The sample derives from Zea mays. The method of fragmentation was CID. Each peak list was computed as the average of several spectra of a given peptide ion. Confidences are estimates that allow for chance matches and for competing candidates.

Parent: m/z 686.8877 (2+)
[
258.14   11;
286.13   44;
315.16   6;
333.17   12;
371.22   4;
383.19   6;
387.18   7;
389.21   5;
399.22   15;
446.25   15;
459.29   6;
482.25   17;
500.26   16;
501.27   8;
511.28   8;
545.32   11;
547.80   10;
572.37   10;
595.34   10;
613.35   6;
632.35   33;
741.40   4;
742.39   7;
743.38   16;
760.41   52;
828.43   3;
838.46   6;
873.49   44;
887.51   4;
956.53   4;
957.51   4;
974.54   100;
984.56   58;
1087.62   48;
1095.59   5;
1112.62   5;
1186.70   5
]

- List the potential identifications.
  DAVITLQSVLEGK, 99%

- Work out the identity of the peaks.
  258.14: a3+
286.13: b3+
315.16: y3-H2O+
333.17: y3+
371.22: a4+
399.22: b4+
446.25: y4+
482.25: b5-H2O+
500.26: b5+
501.27: b5+ M+1
545.32: y5+
595.34: b6-H2O+
613.35: b6+
632.35: y6+
741.40: b7+
742.39: y7-H2O+
743.38: y7-NH3+
760.41: y7+
828.43: b8+
873.49: y8+
956.53: y9-H2O+
957.51: y9-NH3+
974.54: y9+
1087.62: y10+
1186.70: y11+

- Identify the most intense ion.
  The annotation at m/z 974.54 is y9+, which stands for the last 9 residues (TLQSVLEGK), charge 1+.